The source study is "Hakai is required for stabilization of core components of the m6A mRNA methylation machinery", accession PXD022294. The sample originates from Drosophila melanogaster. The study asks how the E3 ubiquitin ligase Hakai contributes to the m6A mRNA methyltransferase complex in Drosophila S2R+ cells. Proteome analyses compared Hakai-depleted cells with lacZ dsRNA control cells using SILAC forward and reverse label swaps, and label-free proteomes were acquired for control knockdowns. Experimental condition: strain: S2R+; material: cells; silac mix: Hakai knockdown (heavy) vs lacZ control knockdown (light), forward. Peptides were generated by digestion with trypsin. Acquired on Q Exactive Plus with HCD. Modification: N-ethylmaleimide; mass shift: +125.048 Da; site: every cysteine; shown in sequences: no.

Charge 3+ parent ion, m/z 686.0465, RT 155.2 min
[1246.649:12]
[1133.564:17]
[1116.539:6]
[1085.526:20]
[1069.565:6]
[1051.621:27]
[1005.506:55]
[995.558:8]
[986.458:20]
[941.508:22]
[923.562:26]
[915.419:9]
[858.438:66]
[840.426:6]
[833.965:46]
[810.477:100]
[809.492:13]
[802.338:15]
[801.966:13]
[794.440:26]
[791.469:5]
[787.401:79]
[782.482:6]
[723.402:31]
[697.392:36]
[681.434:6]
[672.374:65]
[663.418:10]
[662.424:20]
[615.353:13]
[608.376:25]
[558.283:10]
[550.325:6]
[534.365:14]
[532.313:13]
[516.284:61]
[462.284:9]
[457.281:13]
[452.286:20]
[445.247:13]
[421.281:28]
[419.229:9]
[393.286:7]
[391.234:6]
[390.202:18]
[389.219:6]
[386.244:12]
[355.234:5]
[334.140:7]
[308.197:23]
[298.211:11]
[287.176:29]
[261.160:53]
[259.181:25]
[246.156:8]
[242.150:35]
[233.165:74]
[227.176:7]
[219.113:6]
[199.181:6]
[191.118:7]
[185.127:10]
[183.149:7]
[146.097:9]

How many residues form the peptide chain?
Residue count: 18.

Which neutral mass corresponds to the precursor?
Neutral mass: 2055.118 Da; formula: (m/z − 1.00728) × 3.

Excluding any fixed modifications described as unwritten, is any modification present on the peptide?
Yes, it has oxidation on M16 and a heavy SILAC label on R18.

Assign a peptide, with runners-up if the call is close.
FLEPPLILQFADGVAM[+15.9949]LR[+10.0083], probability 99%

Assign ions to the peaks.
185.127 y1 | 298.211 y2 | 445.247 y3 | 516.284 y4 | 615.353 y5 | 672.374 y6 | 787.401 y7 | 858.438 y8 | 1005.506 y9 | 1133.564 y10 | 1246.649 y11 | 833.965 y15(2+) | 261.160 b2 | 390.202 b3 | 697.392 b6 | 810.477 b7 | 923.562 b8 | 1051.621 b9 | 452.286 y4-CH4SO | 608.376 y6-CH4SO | 723.402 y7-CH4SO | 794.440 y8-CH4SO | 840.426 y8-H2O | 941.508 y9-CH4SO | 1069.565 y10-CH4SO | 1116.539 y10-NH3 | 558.283 y10-H2O(2+) | 801.966 y15-CH4SO(2+) | 233.165 a2 | 782.482 a7 | 191.118 internal FA-CO | 199.181 internal LI-CO | 219.113 internal FA | 227.176 internal LI | 242.150 internal LQ | 308.197 internal PPL | 334.140 internal FAD | 355.234 internal ILQ | 389.219 internal LQF | 421.281 internal PPLI | 534.365 internal PPLIL | 662.424 internal PPLILQ

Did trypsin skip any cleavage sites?
None were missed.

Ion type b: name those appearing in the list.
b2, b3, b6, b7, b8 and b9.

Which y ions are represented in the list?
y1, y2, y3, y4, y5, y6, y7, y8, y9, y10, y11 and y15.

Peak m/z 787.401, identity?
m/z 787.401, ion y7, the last 7 residues (DGVAMLR), charge 1+.